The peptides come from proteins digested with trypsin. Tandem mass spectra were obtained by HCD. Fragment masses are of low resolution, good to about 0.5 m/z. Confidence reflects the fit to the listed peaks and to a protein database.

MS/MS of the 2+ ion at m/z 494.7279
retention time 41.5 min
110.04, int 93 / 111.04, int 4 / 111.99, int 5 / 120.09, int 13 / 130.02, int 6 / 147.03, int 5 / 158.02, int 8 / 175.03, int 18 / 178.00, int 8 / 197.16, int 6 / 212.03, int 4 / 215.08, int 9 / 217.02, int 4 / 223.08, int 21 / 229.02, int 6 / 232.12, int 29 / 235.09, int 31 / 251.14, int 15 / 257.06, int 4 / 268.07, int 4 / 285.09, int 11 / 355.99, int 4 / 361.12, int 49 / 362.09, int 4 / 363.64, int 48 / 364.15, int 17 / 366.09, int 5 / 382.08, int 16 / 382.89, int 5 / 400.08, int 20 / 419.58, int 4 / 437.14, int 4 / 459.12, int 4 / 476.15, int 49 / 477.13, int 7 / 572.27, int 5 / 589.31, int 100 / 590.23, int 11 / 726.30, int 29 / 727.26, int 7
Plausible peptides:
- DFHLDEGR [secure]
Modifications: none
Elemental formula: C42H61N13O15
Share of listed intensity explained: 81%
Bond coverage: 7 of 7
Order taken from the database: none
Fragment matches: {"175.03": "y1", "232.12": "y2", "361.12": "y3", "476.15": "y4", "589.31": "y5", "726.30": "y6", "363.64": "y6++", "437.14": "y7++", "400.08": "b3", "158.02": "y1-NH3", "215.08": "y2-NH3", "459.12": "y4-NH3", "572.27": "y5-NH3", "382.08": "b3-H2O", "235.09": "a2", "110.04": "immonium H", "120.09": "immonium F", "362.09": "y3 isotope", "382.89": "b3-H2O isotope", "477.13": "y4 isotope", "590.23": "y5 isotope", "727.26": "y6 isotope"}